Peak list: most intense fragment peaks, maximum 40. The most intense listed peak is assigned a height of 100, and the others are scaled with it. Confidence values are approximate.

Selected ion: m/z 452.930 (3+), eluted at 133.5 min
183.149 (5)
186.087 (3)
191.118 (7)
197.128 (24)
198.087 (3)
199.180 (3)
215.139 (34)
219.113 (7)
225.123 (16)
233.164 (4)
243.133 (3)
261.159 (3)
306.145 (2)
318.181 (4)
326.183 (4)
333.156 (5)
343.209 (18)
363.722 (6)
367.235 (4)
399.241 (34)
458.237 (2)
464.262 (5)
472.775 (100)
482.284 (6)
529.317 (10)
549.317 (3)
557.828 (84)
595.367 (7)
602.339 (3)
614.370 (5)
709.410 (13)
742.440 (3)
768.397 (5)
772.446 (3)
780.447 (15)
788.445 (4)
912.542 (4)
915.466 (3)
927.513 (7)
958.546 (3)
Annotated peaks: 472.775 -> y(8) 2+; 557.828 -> y(10) 2+; 215.139 -> a(2); 399.241 -> y(7) 2+; 343.209 -> y(3); 225.123 -> b(2)-H2O; 780.447 -> y(7)-NH3; 709.410 -> y(6)-NH3; 529.317 -> y(9) 2+; 219.113 -> int FA; 595.367 -> y(5)-NH3; 191.118 -> int FA-CO; 927.513 -> y(8)-NH3; 363.722 -> y(6) 2+; 482.284 -> y(4)-NH3; 614.370 -> y(11) 2+; 333.156 -> int FAN; 464.262 -> y(8)-NH3 2+; 233.164 -> int LF-CO; 326.183 -> y(3)-NH3; 318.181 -> int GLF; 261.159 -> int LF; 186.087 -> int AN; 243.133 -> b(2); 549.317 -> y(10)-NH3 2+
Potential peptides:
1. ELGLFANLRPAR (0.99)
Calculated monoisotopic mass: 1355.7674 Da; Bond coverage: 7 of 11; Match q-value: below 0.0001; Taxon: Chlorobaculum tepidum; Measured neutral mass: 1355.768 Da; Order not fixed by the main ion series: N7-R9, P10-R12

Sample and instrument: Species: Chlorobaculum tepidum TLS. Sample details: material: whole cell lysate; time: 20 hours post incubation. The protease here was trypsin. How were the ions fragmented? By HCD.